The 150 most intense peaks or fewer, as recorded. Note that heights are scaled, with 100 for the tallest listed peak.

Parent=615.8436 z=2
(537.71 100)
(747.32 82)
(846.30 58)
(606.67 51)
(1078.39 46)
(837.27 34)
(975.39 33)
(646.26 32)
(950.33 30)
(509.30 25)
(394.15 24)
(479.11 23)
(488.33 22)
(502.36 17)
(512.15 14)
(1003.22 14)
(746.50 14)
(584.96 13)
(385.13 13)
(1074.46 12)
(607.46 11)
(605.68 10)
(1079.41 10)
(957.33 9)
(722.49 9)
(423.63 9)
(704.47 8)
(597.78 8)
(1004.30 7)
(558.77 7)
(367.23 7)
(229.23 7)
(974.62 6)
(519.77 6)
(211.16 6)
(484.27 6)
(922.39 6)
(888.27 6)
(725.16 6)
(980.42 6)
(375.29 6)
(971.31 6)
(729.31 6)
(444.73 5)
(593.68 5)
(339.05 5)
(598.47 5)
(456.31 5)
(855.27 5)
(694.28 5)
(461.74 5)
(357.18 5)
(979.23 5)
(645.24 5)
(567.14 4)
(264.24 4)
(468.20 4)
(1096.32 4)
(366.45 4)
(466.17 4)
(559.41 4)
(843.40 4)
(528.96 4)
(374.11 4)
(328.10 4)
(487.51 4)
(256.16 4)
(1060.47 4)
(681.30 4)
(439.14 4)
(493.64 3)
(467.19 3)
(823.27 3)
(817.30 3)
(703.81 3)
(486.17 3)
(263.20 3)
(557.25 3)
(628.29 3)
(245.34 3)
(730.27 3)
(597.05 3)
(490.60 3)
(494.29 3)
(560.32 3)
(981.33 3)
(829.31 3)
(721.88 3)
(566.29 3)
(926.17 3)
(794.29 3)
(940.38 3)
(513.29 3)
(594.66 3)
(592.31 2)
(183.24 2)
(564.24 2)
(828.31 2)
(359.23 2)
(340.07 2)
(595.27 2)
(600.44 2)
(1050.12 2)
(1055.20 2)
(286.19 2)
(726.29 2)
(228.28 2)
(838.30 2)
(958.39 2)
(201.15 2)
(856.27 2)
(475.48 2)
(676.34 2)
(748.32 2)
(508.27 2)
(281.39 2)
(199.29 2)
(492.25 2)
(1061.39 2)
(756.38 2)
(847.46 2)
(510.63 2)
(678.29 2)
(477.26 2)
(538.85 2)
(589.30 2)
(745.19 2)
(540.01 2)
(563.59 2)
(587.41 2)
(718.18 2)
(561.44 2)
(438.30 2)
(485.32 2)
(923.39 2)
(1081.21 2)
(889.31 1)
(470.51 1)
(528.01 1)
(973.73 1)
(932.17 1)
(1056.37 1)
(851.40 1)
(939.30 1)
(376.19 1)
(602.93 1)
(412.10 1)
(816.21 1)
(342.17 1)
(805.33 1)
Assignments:
394.15  y3 +LQK[Label:13C(6)]
509.30  y4 +D
646.26  y5 +H
747.32  y6 +T
846.30  y7 +V
423.63  y7++
975.39  y8 +E
488.33  y8++
1074.46  y9 +V
537.71  y9++
385.13  b4
837.27  b8
950.33  b9 +L
1078.39  b10 +Q
628.29  y5-H2O
729.31  y6-H2O
828.31  y7-H2O
829.31  y7-NH3
957.33  y8-H2O
479.11  y8-H2O++
466.17  b5-H2O
1060.47  b10-H2O
357.18  a4
606.67  p-H2O++
748.32  y6 isotope
838.30  b8 isotope
847.46  y7 isotope
1079.41  b10 isotope
Best hit: GVVEVTHDLQK[Label:13C(6)] 0.99
PTMs: a heavy SILAC label on K11
Monoisotopic mass: 1229.6711 Da
Error: +1.2 ppm
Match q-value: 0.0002
Protein: Serpin H1 (Serpinh1, P19324)
Residues: 308-318
Species: Mus musculus
Neutral mass: 1229.673 Da
Order taken from the database: G1-V2

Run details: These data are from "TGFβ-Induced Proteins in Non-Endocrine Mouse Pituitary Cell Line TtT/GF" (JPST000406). The material is from Mus musculus. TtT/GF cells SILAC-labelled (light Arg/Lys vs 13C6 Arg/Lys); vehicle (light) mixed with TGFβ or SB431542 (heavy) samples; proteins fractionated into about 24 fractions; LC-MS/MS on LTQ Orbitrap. Sample details: strain: TtT/GF; material: cultured cells; silac mix: vehicle (light) and TGFβ (heavy); fraction: fraction 9. Protease used: trypsin. The instrument used was LTQ Orbitrap. MS2 resolution: low (0.5 m/z tolerance).